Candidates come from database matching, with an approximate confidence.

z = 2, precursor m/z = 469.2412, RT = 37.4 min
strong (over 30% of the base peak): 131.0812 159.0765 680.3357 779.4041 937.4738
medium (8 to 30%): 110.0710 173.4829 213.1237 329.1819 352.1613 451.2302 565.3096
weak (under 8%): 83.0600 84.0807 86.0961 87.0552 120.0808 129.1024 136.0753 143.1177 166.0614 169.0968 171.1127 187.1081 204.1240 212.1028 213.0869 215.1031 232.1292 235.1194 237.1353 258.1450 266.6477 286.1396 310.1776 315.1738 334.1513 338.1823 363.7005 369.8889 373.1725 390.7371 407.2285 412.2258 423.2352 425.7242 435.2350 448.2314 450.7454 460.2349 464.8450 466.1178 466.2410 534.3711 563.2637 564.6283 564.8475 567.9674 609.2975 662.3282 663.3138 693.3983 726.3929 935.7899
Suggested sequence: SAVDVHPNV
Est. probability: 99%
Elemental formula: C40H64N12O14 | Species: Homo sapiens
Identified fragments: 87.06 -> imm. N, 110.07 -> imm. H, 131.08 -> a2+, 143.12 -> AV-CO internal, 159.08 -> b2+, 171.11 -> AV internal, 212.10 -> PN internal, 215.10 -> y2-NH3+, 232.13 -> y2+, 235.12 -> HP internal, 237.14 -> VH internal, 258.15 -> b3+, 286.14 -> AVD internal, 329.18 -> y3+, 352.16 -> DVH internal, 373.17 -> b4+, 425.72 -> y8++, 448.23 -> y4-H2O+, 451.23 -> VDVH internal, 460.23 -> precursor-H2O++, 466.24 -> y4+, 565.31 -> y5+, 609.30 -> b6+, 662.33 -> y6-H2O+, 663.31 -> y6-NH3+, 680.34 -> y6+, 779.40 -> y7+, 937.47 -> precursor+

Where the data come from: The origin of the sample is Homo sapiens. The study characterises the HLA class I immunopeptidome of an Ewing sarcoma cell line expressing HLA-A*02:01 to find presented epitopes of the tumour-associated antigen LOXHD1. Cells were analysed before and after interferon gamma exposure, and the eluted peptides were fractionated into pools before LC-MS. The sample: run type: fraction series; strain: SK-N-MC expressing HLA-A*02:01; material: cells; health: Ewing sarcoma; treatment: untreated; extract: HLA class I peptides (bb7.2 immunoprecipitation); fraction: 2. The peptides were measured without protease digestion. Instrument for these spectra: Orbitrap Fusion.